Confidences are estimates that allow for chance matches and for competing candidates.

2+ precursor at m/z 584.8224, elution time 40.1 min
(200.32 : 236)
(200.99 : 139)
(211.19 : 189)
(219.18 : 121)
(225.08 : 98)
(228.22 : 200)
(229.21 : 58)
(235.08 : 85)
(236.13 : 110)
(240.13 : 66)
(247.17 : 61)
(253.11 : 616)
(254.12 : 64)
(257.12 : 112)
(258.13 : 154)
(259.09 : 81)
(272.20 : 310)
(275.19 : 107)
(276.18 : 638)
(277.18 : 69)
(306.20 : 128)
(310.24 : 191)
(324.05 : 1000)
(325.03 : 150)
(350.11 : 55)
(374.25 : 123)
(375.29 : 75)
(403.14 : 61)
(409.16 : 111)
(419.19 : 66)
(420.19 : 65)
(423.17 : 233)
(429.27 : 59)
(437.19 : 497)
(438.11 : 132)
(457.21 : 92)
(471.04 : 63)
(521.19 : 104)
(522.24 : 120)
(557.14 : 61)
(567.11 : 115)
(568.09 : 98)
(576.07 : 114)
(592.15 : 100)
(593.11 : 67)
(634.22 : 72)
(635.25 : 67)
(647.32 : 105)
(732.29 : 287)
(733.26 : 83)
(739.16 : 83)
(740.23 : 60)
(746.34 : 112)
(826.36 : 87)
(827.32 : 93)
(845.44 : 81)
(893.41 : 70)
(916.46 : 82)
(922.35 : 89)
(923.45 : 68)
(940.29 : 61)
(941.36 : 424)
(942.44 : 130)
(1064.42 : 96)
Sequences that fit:
  DHAIPLVFKE, secure, 99%
Chemical formula: C55H85N13O15; Precursor mass error: +1.2 ppm; Cleavages seen: 6 of 9; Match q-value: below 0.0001; Source protein: Uncharacterized protein YbfJ (ybfJ, O31451); Position in protein: 123-132; Precursor neutral mass: 1167.630 Da; Order not fixed by the main ion series: D1-H2, P5-L6, K9-E10
Explained peaks:
(200.32 : 236) unassigned
(200.99 : 139) unassigned
(211.19 : 189) unassigned
(219.18 : 121) unassigned
(225.08 : 98) a2
(228.22 : 200) unassigned
(229.21 : 58) unassigned
(235.08 : 85) b2-H2O
(236.13 : 110) unassigned
(240.13 : 66) unassigned
(247.17 : 61) unassigned
(253.11 : 616) b2
(254.12 : 64) unassigned
(257.12 : 112) unassigned
(258.13 : 154) y2-H2O
(259.09 : 81) unassigned
(272.20 : 310) unassigned
(275.19 : 107) unassigned
(276.18 : 638) y2
(277.18 : 69) unassigned
(306.20 : 128) unassigned
(310.24 : 191) unassigned
(324.05 : 1000) b3
(325.03 : 150) unassigned
(350.11 : 55) unassigned
(374.25 : 123) unassigned
(375.29 : 75) unassigned
(403.14 : 61) unassigned
(409.16 : 111) a4
(419.19 : 66) b4-H2O
(420.19 : 65) unassigned
(423.17 : 233) y3
(429.27 : 59) unassigned
(437.19 : 497) b4
(438.11 : 132) b4 iso1
(457.21 : 92) unassigned
(471.04 : 63) unassigned
(521.19 : 104) unassigned
(522.24 : 120) y4
(557.14 : 61) unassigned
(567.11 : 115) unassigned
(568.09 : 98) unassigned
(576.07 : 114) p-H2O++
(592.15 : 100) unassigned
(593.11 : 67) unassigned
(634.22 : 72) unassigned
(635.25 : 67) unassigned
(647.32 : 105) b6
(732.29 : 287) y6
(733.26 : 83) y6 iso1
(739.16 : 83) unassigned
(740.23 : 60) unassigned
(746.34 : 112) b7
(826.36 : 87) unassigned
(827.32 : 93) unassigned
(845.44 : 81) y7
(893.41 : 70) b8
(916.46 : 82) y8
(922.35 : 89) unassigned
(923.45 : 68) unassigned
(940.29 : 61) unassigned
(941.36 : 424) unassigned
(942.44 : 130) unassigned
(1064.42 : 96) unassigned

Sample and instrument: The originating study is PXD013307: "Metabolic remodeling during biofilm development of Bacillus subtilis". The biological source of the sample is Bacillus subtilis subsp. subtilis NCIB 3610 = ATCC 6051 = DSM 10. Experimental condition: strain: NCIB 3610; material: pellicle biofilm cells; time: 32 h. The digesting enzyme was trypsin. The peptide ions were fragmented by HCD. Fragments were measured at unit resolution, so match them within 0.5 m/z.